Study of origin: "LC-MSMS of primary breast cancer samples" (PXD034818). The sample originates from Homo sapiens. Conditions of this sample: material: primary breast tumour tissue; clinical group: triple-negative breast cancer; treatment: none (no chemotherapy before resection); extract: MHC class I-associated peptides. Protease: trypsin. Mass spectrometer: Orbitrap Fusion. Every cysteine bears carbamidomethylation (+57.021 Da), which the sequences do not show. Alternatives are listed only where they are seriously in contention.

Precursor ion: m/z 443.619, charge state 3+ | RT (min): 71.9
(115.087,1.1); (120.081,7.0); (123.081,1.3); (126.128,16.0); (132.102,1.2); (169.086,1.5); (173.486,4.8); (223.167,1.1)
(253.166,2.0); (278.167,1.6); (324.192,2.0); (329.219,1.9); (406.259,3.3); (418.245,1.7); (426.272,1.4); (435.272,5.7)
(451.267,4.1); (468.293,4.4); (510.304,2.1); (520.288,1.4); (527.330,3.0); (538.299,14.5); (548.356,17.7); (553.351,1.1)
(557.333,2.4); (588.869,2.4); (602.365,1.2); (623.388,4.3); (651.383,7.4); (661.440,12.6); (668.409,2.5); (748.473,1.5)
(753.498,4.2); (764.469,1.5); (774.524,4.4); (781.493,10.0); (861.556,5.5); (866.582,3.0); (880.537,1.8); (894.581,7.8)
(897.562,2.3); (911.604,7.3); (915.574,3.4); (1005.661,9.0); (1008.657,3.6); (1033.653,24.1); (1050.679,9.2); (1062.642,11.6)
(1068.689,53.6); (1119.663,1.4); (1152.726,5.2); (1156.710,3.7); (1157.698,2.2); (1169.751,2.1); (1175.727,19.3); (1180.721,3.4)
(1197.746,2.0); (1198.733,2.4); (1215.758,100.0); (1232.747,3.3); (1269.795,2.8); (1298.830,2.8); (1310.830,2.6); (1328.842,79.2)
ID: not identified
Measured neutral mass: 1327.835 Da